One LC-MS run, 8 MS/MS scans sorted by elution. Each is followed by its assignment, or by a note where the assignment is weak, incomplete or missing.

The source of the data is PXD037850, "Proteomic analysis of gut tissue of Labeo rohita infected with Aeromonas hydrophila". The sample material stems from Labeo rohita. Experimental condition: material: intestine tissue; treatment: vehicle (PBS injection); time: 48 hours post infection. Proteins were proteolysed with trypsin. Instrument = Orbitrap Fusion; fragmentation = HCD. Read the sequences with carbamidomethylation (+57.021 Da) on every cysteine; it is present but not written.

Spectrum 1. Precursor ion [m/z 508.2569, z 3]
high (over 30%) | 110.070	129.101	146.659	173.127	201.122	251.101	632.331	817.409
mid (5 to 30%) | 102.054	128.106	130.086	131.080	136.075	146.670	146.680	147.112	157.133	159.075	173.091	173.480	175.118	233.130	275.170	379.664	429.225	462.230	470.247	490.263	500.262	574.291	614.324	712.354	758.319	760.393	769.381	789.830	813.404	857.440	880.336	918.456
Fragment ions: none
Top hit: unknown

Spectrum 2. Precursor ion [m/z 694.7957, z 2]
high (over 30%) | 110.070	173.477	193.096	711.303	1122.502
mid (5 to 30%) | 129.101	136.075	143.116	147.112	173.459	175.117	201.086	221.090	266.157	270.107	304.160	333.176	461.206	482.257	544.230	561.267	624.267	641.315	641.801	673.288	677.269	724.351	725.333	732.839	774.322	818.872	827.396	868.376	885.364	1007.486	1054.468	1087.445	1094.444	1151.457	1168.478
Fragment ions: 175.117 (y1 +R); 304.160 (y2 +E); 677.269 (y5 +DEE); 774.322 (y6 +P); 1087.445 (y9 +PTD); 544.230 (y9(2+)); 201.086 (b2 +AE)
Top hit: AETPTDPDEEER (confidence 0.90)

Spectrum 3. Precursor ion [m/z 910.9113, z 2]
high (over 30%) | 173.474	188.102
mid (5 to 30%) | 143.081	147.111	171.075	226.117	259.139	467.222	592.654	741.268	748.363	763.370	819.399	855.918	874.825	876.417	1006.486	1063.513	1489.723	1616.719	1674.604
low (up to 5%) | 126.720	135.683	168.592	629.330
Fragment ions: none
Top hit: unassigned

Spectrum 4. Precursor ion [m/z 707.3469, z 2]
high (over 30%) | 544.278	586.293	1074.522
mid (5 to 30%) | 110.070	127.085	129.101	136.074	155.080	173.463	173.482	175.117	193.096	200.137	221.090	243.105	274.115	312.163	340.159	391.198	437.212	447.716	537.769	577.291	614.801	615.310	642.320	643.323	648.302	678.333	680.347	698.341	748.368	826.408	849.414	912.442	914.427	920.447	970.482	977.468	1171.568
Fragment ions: 175.117 (y1 +R); 977.468 (y8); 1074.522 (y9 +P); 537.769 (y9(2+)); 1171.568 (y10 +P); 586.293 (y10(2+)); 643.323 (y11(2+) +N); 243.105 (b2 +QN); 340.159 (b3 +P); 437.212 (b4 +P); 577.291 (y10-18(2+)); 312.163 (a3); 698.341 (p-18(2+)); 136.074 (Y immonium)
Top hit: QNPPPSRYPSDR (confidence 0.60)

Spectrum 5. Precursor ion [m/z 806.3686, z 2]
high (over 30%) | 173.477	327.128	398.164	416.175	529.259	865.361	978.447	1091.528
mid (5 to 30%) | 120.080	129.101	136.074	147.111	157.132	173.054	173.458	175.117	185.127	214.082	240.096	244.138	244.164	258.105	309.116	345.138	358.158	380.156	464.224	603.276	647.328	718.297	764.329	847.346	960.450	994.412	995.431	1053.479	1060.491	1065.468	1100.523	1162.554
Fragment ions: none
Top hit: unknown

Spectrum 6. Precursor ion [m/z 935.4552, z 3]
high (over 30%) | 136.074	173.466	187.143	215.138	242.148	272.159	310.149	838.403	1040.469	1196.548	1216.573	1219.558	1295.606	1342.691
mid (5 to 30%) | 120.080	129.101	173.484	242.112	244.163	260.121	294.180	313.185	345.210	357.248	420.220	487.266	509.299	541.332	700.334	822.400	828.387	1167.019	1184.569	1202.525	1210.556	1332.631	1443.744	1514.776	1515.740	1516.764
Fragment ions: 294.180 (y2 +FK); 1219.558 (y11); 1332.631 (y12 +L); 1210.556 (y21(2+)); 1295.606 (y23(2+) +GI); 215.138 (b2 +TL); 272.159 (b3 +G); 129.101 (y1-18); 700.334 (y6-18); 828.387 (y7-18); 1202.525 (y11-17); 187.143 (a2); 244.163 (a3); 310.149 (internal HAT); 120.080 (F immonium)
Top hit: TLGISNEQLCENILSANTQHATDFK (confidence 0.90)

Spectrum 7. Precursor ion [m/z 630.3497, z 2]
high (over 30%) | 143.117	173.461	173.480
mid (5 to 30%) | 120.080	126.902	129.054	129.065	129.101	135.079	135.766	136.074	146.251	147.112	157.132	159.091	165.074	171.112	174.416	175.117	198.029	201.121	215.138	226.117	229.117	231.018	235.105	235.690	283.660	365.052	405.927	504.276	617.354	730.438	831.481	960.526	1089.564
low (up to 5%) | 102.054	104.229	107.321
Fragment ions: 175.117 (y1 +R); 504.276 (y4 +SLE); 617.354 (y5 +L); 730.438 (y6 +I); 831.481 (y7 +T); 960.526 (y8 +E); 1089.564 (y9 +E); 171.112 (b2 +GL); 143.117 (a2); 102.054 (E immonium)
Top hit: GLEETILSLER (confidence 0.90)

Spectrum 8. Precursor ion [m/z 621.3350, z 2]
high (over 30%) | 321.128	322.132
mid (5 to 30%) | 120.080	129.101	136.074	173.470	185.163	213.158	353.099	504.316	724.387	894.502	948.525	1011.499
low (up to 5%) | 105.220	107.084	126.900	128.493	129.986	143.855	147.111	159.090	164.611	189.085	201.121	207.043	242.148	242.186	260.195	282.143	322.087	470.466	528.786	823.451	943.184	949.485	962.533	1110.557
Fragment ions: none
Top hit: unidentified